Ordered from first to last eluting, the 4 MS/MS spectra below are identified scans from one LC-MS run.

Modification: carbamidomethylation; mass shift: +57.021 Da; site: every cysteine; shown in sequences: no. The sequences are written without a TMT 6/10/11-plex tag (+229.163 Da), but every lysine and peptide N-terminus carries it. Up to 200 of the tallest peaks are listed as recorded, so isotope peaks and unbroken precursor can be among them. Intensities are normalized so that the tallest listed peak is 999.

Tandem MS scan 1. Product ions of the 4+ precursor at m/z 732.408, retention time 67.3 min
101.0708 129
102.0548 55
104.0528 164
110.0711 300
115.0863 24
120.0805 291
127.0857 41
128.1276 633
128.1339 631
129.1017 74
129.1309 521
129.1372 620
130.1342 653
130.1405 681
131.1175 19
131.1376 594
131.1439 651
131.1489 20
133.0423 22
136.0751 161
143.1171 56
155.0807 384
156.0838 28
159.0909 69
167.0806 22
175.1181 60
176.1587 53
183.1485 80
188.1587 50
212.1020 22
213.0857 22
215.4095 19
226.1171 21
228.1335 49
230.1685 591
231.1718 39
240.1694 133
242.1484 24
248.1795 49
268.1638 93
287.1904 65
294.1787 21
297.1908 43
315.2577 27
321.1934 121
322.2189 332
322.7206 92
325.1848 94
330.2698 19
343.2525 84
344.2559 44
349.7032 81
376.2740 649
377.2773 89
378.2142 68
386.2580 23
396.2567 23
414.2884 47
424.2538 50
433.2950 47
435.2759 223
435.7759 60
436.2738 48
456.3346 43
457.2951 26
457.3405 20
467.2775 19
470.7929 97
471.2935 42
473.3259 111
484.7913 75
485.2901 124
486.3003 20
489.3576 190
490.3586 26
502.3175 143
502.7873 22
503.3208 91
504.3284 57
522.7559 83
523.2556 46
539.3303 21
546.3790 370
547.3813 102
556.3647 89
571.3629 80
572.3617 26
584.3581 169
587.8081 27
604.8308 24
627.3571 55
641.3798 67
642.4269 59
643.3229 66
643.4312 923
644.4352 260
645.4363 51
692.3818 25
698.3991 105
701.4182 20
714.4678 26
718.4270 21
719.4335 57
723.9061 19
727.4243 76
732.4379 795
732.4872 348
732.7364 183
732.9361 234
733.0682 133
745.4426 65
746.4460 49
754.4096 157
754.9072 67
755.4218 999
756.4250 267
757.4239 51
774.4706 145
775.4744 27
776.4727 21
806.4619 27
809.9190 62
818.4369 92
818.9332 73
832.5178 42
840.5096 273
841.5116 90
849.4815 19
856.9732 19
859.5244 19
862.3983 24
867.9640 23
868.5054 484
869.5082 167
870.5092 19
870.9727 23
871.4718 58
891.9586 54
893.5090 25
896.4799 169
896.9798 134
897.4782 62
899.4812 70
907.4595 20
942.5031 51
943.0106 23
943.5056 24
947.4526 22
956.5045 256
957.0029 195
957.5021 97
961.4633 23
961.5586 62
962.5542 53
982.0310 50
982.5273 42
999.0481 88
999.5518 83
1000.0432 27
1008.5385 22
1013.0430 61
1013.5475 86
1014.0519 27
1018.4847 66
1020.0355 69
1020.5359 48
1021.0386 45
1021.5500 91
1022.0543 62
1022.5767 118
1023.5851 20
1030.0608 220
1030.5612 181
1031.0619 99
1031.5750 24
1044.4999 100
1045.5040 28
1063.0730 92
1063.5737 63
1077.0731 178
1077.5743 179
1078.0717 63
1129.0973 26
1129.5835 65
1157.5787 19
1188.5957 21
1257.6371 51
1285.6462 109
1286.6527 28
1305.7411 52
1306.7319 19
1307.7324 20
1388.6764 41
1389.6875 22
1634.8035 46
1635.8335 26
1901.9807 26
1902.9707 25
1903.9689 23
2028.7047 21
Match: GPTVGGGLPGIGVQGLEGNLQMPGIK and a sodium ion in place of a proton (+21.982 Da), position not fixed by the fragments
Confidence in the match: 0.90
Alternatives: -
Species: Homo sapiens
Precursor neutral mass: 2925.603 Da
Assignments: 101.0708 is imm Q, 104.0528 is imm M, 127.0857 is internal PG-CO, 128.1276 is reporter, 128.1339 is reporter, 129.1309 is reporter, 129.1372 is reporter, 130.1342 is reporter, 130.1405 is reporter, 131.1376 is reporter, 131.1439 is reporter, 131.1489 is reporter, 155.0807 is internal PG, 156.0838 is internal PG 13C, 228.1335 is internal VQ, 230.1685 is whole tag, 231.1718 is whole tag 13C, 242.1484 is internal LQ, 268.1638 is internal GLP, 287.1904 is b1, 322.2189 is y4++, 322.7206 is y4++ 13C, 325.1848 is internal GGLP, 376.2740 is y1, 377.2773 is y1 13C, 424.2538 is internal PGIGV, 457.2951 is a3, 467.2775 is b3-H2O, 485.2901 is b3, 489.3576 is y2, 490.3586 is y2 13C, 546.3790 is y3, 547.3813 is y3 13C, 556.3647 is a4, 584.3581 is b4, 641.3798 is b5, 643.4312 is y4, 644.4352 is y4 13C, 645.4363 is y4 13C2, 698.3991 is b6, 727.4243 is a7, 754.4096 is y12++, 754.9072 is y12++ 13C, 755.4218 is b7, 756.4250 is b7 13C, 757.4239 is b7 13C2, 774.4706 is y5, 775.4744 is y5 13C, 776.4727 is y5 13C2, 809.9190 is y13-NH3++, 818.4369 is y13++, 818.9332 is y13++ 13C, 840.5096 is a8, 841.5116 is a8 13C, 867.9640 is y14++, 868.5054 is b8, 869.5082 is b8 13C, 870.5092 is b8 13C2, 896.4799 is y15++, 896.9798 is y15++ 13C, 897.4782 is y15++ 13C2, 1021.5500 is y18-NH3++, 1022.0543 is y18-NH3++ 13C, 1022.5767 is b10, 1023.5851 is b10 13C, 1030.0608 is y18++, 1030.5612 is y18++ 13C, 1031.0619 is y18++ 13C2

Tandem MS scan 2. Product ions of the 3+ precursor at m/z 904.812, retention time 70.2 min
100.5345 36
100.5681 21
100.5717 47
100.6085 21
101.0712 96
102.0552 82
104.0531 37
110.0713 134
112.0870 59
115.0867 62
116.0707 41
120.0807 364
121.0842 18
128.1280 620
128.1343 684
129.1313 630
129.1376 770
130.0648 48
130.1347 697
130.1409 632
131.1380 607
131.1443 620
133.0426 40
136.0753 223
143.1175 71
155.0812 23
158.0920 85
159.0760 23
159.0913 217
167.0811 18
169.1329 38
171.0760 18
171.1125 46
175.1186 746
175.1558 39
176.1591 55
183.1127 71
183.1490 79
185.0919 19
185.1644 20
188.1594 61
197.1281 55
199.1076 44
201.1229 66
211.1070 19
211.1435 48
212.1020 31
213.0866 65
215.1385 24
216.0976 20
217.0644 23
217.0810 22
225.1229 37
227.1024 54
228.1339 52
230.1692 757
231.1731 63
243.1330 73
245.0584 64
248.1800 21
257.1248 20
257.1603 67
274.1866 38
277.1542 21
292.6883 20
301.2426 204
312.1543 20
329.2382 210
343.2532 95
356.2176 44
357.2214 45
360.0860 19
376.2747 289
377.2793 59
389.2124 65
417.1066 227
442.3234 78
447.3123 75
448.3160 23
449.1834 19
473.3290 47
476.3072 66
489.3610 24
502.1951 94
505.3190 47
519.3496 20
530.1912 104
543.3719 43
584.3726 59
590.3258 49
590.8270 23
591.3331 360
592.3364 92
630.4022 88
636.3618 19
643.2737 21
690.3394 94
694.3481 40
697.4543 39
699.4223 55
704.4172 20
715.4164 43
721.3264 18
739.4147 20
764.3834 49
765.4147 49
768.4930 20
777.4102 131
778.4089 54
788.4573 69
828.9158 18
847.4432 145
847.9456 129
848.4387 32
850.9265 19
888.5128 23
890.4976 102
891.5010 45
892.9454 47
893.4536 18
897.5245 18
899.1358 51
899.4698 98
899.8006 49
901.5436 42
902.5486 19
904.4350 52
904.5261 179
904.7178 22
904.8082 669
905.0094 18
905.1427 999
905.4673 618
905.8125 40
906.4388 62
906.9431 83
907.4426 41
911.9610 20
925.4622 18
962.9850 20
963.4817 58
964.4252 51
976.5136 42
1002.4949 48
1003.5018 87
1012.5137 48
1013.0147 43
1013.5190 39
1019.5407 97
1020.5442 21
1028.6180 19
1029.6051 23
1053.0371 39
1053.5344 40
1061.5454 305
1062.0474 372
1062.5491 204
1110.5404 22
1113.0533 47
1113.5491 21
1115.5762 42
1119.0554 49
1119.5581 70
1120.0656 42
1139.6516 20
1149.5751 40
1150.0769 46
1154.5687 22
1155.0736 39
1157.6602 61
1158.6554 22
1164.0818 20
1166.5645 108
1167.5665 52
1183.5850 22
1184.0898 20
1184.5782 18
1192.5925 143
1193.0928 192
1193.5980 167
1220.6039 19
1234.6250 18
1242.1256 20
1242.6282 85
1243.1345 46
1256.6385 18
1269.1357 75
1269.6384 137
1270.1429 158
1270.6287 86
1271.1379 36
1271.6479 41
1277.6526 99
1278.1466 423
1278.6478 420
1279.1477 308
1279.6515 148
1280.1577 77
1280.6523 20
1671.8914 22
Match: VFDWIEANLSEQQIVSNTLVR with a sodium ion in place of a proton (+21.982 Da); the site is not settled
Confidence in the match: 0.90
Alternatives: -
Species: Homo sapiens
Precursor neutral mass: 2711.414 Da
Assignments: 101.0712 is imm Q, 102.0552 is imm E, 112.0870 is imm R-NH3, 120.0807 is imm F, 121.0842 is imm F 13C, 128.1280 is reporter, 128.1343 is reporter, 129.1313 is reporter, 129.1376 is reporter, 130.1347 is reporter, 130.1409 is reporter, 131.1380 is reporter, 131.1443 is reporter, 158.0920 is y1-NH3, 159.0913 is imm W, 175.1186 is y1, 230.1692 is whole tag, 231.1731 is whole tag 13C, 257.1603 is y2-NH3, 274.1866 is y2, 301.2426 is a1, 329.2382 is b1, 449.1834 is internal FDW, 476.3072 is b2, 591.3331 is b3, 592.3364 is b3 13C, 777.4102 is b4, 778.4089 is b4 13C, 788.4573 is y7, 847.4432 is y15++, 847.9456 is y15++ 13C, 890.4976 is b5, 891.5010 is b5 13C, 899.1358 is parent-NH3+++, 899.4698 is parent-NH3+++ 13C, 899.8006 is parent-NH3+++ 13C2, 901.5436 is y8, 902.5486 is y8 13C, 904.8082 is parent+++, 905.1427 is parent+++ 13C, 911.9610 is y16++, 1019.5407 is b6, 1020.5442 is b6 13C, 1029.6051 is y9, 1053.0371 is y18-NH3++, 1053.5344 is y18-NH3++ 13C, 1061.5454 is y18++, 1062.0474 is y18++ 13C, 1062.5491 is y18++ 13C2, 1110.5404 is y19-NH3++, 1119.0554 is y19++, 1119.5581 is y19++ 13C, 1120.0656 is y19++ 13C2, 1139.6516 is y10-H2O, 1157.6602 is y10, 1158.6554 is y10 13C, 1183.5850 is y20-H2O++, 1184.0898 is y20-H2O++ 13C, 1192.5925 is y20++, 1193.0928 is y20++ 13C, 1193.5980 is y20++ 13C2

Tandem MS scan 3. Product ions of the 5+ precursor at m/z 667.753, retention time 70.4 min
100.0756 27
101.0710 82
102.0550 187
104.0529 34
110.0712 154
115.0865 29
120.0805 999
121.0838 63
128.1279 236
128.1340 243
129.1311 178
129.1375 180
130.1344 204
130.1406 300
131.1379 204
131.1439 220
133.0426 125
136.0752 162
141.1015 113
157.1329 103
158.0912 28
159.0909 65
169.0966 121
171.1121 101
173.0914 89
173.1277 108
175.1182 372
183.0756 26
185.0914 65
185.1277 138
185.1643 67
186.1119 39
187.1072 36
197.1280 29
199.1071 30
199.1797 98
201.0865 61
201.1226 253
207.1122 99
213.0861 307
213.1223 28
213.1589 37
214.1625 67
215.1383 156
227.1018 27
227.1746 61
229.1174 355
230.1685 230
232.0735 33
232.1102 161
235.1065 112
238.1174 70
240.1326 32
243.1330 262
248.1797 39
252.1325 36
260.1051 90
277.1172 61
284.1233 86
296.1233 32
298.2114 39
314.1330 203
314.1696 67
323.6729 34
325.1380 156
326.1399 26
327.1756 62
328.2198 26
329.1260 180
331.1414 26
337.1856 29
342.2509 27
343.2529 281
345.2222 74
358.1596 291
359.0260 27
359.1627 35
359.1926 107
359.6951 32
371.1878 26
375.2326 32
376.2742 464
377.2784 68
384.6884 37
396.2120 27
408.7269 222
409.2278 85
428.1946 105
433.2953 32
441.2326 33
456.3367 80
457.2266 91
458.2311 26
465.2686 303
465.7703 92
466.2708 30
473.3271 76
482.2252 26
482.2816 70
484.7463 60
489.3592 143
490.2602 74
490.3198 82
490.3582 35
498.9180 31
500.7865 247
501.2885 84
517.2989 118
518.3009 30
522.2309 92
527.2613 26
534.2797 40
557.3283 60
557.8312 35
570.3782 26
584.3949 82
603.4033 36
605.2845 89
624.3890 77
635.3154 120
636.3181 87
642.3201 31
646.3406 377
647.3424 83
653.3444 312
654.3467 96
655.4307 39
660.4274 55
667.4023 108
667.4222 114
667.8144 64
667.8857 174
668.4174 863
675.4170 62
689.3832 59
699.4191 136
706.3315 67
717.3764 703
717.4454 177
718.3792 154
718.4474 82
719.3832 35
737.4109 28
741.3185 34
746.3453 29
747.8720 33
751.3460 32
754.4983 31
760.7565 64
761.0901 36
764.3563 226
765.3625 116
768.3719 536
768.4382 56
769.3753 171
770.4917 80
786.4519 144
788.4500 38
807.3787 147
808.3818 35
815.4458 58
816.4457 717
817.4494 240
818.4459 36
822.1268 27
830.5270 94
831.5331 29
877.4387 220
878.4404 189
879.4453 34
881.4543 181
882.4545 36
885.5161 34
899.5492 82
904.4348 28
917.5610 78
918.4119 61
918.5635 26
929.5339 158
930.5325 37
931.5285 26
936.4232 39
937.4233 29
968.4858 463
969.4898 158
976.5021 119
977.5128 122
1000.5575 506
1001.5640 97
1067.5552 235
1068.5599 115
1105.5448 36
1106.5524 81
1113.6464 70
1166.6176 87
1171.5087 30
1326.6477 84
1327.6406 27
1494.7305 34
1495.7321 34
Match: MGVEAVIALLEATPDTPACVVSLN[+0.9840]GNHAVR
Confidence in the match: 0.99
Alternatives: -
Modifications: deamidation on N24
Theoretical neutral mass: 3333.7264 Da
Cleavages seen: 19 of 29
Species: Homo sapiens
Precursor neutral mass: 3333.729 Da
Order not fixed by the main ion series: M1-V3, L10-T13, P14-T16, P17-A18, G25-N26, A28-V29
Assignments: 102.0550 is imm E, 104.0529 is imm M, 110.0712 is imm H, 128.1279 is reporter, 128.1340 is reporter, 129.1311 is reporter, 129.1375 is reporter, 130.1344 is reporter, 130.1406 is reporter, 131.1379 is reporter, 131.1439 is reporter, 133.0426 is imm C(cam), 158.0912 is y1-NH3, 175.1182 is y1, 230.1685 is whole tag, 296.1233 is internal TPD-H2O, 298.2114 is internal IAL, 314.1330 is internal TPD, 314.1696 is internal LEA, 327.1756 is y6++, 329.1260 is internal PAC, 331.1414 is internal ACV, 345.2222 is y3, 384.6884 is y7++, 428.1946 is internal PACV, 441.2326 is y8++, 482.2252 is internal PDTPA, 482.2816 is y4, 484.7463 is y9++, 498.9180 is y14+++, 517.2989 is b3, 518.3009 is b3 13C, 527.2613 is internal PACVV, 534.2797 is y10++, 646.3406 is b4, 647.3424 is b4 13C, 653.3444 is y6, 654.3467 is y6 13C, 689.3832 is a5, 717.3764 is b5, 718.3792 is b5 13C, 719.3832 is b5 13C2, 747.8720 is y14++, 751.3460 is y7-NH3, 768.3719 is y7, 769.3753 is y7 13C, 788.4500 is a6, 816.4457 is b6, 817.4494 is b6 13C, 818.4459 is b6 13C2, 881.4543 is y8, 882.4545 is y8 13C, 904.4348 is y17++, 929.5339 is b7, 930.5325 is b7 13C, 931.5285 is b7 13C2, 968.4858 is y9, 969.4898 is y9 13C, 1000.5575 is b8, 1001.5640 is b8 13C, 1067.5552 is y10, 1068.5599 is y10 13C, 1113.6464 is b9, 1166.6176 is y11, 1326.6477 is y12, 1327.6406 is y12 13C, 1494.7305 is y14, 1495.7321 is y14 13C

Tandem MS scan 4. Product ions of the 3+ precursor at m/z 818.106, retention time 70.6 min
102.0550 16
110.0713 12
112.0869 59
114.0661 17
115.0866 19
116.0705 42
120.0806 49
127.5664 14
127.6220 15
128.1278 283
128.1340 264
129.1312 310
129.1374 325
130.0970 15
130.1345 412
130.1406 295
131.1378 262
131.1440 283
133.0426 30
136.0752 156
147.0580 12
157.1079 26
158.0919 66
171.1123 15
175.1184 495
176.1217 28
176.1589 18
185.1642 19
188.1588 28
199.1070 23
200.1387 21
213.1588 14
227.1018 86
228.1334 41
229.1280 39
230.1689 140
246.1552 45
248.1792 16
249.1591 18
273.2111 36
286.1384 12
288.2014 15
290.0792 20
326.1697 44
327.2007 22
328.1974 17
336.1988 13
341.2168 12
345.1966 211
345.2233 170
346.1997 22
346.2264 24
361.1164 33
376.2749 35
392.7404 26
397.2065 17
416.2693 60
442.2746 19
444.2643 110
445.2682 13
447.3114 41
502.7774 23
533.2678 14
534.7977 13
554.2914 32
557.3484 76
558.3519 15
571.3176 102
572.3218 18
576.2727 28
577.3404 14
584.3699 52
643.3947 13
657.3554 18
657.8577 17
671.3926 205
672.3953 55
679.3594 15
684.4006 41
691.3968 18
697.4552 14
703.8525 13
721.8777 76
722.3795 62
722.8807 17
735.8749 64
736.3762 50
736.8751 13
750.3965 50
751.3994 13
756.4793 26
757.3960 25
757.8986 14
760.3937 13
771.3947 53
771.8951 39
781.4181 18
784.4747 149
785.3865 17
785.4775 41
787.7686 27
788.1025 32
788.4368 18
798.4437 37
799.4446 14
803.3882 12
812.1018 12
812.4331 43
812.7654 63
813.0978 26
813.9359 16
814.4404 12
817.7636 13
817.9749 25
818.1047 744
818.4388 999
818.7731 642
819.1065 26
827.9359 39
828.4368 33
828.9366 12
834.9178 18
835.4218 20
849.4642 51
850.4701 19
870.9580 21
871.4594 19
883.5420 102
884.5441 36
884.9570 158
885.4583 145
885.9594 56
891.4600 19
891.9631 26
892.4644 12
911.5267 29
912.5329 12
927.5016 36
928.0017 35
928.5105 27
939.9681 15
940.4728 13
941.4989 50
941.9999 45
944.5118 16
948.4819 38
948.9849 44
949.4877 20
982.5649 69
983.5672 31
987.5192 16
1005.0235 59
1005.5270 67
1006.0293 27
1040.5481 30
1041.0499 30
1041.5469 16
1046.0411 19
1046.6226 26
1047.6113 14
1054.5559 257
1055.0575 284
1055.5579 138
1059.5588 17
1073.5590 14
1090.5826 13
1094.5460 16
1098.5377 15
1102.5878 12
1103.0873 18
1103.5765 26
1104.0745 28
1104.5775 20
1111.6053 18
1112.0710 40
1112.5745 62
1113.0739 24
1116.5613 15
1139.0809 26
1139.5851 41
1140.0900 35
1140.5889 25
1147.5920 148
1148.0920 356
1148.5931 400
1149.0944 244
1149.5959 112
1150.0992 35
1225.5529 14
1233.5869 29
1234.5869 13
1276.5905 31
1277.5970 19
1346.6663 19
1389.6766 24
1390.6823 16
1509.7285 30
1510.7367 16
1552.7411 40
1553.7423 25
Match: DVLNLVYLCEALNLPEVAR with a sodium ion in place of a proton (+21.982 Da) (unlocalised)
Confidence in the match: 0.90
Alternatives: -
Species: Homo sapiens
Precursor neutral mass: 2451.296 Da
Assignments: 102.0550 is imm E, 112.0869 is imm R-NH3, 128.1278 is reporter, 128.1340 is reporter, 129.1312 is reporter, 129.1374 is reporter, 130.1345 is reporter, 130.1406 is reporter, 131.1378 is reporter, 131.1440 is reporter, 133.0426 is imm C(cam), 136.0752 is imm Y, 157.1079 is y1-H2O, 158.0919 is y1-NH3, 171.1123 is internal VA, 175.1184 is y1, 176.1217 is y1 13C, 185.1642 is internal VL-CO, 199.1070 is internal PE-CO, 200.1387 is internal LN-CO, 213.1588 is internal VL, 227.1018 is internal PE, 228.1334 is internal LN, 229.1280 is y2-NH3, 230.1689 is whole tag, 246.1552 is y2, 326.1697 is internal PEV, 327.2007 is internal VLN, 328.1974 is y3-NH3, 341.2168 is internal LNL, 345.1966 is b1, 345.2233 is y3, 346.1997 is b1 13C, 346.2264 is y3 13C, 397.2065 is internal PEVA, 416.2693 is a2, 444.2643 is b2, 445.2682 is b2 13C, 554.2914 is y5-NH3, 557.3484 is b3, 558.3519 is b3 13C, 571.3176 is y5, 572.3218 is y5 13C, 643.3947 is a4, 671.3926 is b4, 672.3953 is b4 13C, 684.4006 is y6, 703.8525 is y12++, 756.4793 is a5, 781.4181 is y7-NH3, 784.4747 is b5, 785.3865 is y13++, 785.4775 is b5 13C, 798.4437 is y7, 799.4446 is y7 13C, 812.1018 is parent-H2O+++, 812.4331 is parent-NH3+++, 812.7654 is parent-NH3+++ 13C, 813.0978 is parent-NH3+++ 13C2, 818.1047 is parent+++, 818.4388 is parent+++ 13C, 818.7731 is parent+++ 13C2, 819.1065 is parent+++ 13C3, 834.9178 is y14++, 835.4218 is y14++ 13C, 883.5420 is b6, 884.5441 is b6 13C, 891.4600 is y15++, 891.9631 is y15++ 13C, 892.4644 is y15++ 13C2, 911.5267 is y8, 912.5329 is y8 13C, 939.9681 is y16-NH3++, 940.4728 is y16-NH3++ 13C, 948.4819 is y16++, 948.9849 is y16++ 13C, 949.4877 is y16++ 13C2, 982.5649 is y9, 983.5672 is y9 13C, 1005.0235 is y17++, 1005.5270 is y17++ 13C, 1006.0293 is y17++ 13C2, 1046.0411 is y18-NH3++, 1054.5559 is y18++, 1055.0575 is y18++ 13C, 1055.5579 is y18++ 13C2, 1116.5613 is y10-NH3, 1276.5905 is y11-NH3, 1277.5970 is y11-NH3 13C, 1389.6766 is y12-NH3, 1390.6823 is y12-NH3 13C, 1552.7411 is y13-NH3, 1553.7423 is y13-NH3 13C

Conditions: The material is from Homo sapiens. Recorded for this sample: strain: A549; material: cells; time: 3 days after transfection; medium: DMEM with 10% fetal calf serum; mixed conditions: siControl and siKMT9alpha knock-down, 4 replicates each. For digestion, trypsin was used. These are HCD spectra acquired on Q Exactive.